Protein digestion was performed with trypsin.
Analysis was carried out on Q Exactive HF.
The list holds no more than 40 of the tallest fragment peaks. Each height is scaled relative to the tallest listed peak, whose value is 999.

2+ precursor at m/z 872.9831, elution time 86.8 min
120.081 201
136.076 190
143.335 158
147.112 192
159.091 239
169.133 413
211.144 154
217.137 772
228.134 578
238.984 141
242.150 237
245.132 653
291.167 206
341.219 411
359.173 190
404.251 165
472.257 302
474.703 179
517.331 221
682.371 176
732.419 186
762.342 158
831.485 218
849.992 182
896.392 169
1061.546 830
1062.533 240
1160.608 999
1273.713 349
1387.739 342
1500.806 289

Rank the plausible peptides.
#1 IMLNLVDDVTNLLGSK	high

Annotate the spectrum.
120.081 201 unknown
136.076 190 unknown
143.335 158 unknown
147.112 192 y1
159.091 239 unknown
169.133 413 unknown
211.144 154 unknown
217.137 772 a2
228.134 578 int(LN)
238.984 141 unknown
242.150 237 unknown
245.132 653 b2
291.167 206 y3
341.219 411 int(LNL)
359.173 190 int(MLN)
404.251 165 y4
472.257 302 b4
474.703 179 unknown
517.331 221 y5
682.371 176 unknown
732.419 186 y7
762.342 158 unknown
831.485 218 y8
849.992 182 unknown
896.392 169 unknown
1061.546 830 y10
1062.533 240 unknown
1160.608 999 y11
1273.713 349 y12
1387.739 342 y13
1500.806 289 y14

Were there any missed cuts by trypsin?
The peptide contains none.

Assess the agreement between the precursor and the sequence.
The calculated m/z is 872.9793, so the error is +4.3 ppm.

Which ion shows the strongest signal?
The signal at m/z 1160.608 is annotated y11: the last 11 residues (VDDVTNLLGSK), charge 1+.